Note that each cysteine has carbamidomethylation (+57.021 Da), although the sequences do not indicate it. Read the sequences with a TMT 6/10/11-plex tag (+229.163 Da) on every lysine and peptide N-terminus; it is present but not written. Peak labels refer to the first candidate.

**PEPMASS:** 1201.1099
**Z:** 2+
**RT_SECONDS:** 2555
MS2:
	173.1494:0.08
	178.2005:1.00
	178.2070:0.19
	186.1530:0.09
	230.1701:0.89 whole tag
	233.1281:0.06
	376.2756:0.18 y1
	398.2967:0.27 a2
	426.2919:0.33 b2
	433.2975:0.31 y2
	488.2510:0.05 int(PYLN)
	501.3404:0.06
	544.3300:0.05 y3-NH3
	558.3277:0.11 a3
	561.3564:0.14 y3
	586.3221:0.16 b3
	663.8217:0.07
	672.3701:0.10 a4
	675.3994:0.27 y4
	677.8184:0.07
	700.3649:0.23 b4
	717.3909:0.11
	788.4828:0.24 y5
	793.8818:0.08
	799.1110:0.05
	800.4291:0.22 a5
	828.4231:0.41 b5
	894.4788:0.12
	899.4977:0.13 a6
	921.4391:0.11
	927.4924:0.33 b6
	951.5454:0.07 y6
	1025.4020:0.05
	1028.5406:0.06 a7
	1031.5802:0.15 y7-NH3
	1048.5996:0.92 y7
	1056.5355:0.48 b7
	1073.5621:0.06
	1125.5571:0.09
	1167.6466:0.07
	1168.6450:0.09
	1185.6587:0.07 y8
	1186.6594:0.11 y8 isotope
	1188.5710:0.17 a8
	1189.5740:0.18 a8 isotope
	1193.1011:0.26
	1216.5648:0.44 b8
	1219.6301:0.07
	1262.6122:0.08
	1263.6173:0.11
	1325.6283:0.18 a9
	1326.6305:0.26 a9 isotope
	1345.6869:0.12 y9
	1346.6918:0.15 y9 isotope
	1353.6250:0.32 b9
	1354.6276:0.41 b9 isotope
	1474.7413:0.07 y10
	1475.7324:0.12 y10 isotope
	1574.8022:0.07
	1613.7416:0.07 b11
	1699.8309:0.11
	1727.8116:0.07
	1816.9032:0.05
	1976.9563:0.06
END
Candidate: PVCNQVECHPYLNQGK
Probability correct: 99%
Also possible: none
Mods: only the fixed ones
Formula: C98[13C]8H167N27[15N]2O30S2
Theoretical neutral mass: 2400.2084 Da
Error: -1.3 ppm
Intensity explained: 73%
Cleavages seen: 14 of 15
Protein: Estradiol 17 beta-dehydrogenase 5 (Akr1c6, P70694)
Position in protein: 186-201
Protein's organism: Mus musculus
Residues whose order the peaks leave open: P1-V2

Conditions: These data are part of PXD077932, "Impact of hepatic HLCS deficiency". Origin (species): Mus musculus. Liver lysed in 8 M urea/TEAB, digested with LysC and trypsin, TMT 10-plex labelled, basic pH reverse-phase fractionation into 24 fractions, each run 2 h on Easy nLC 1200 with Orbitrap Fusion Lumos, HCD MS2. Sample conditions: run type: fraction series; material: liver; genotype: Hlcs floxed; time: 24 h fasted; tmt mix: eGFP-injected control and iCre-injected Hlcs liver knockout; fraction: 3. Proteolytic enzyme: trypsin. Instrument: Orbitrap Fusion Lumos; fragmentation: HCD.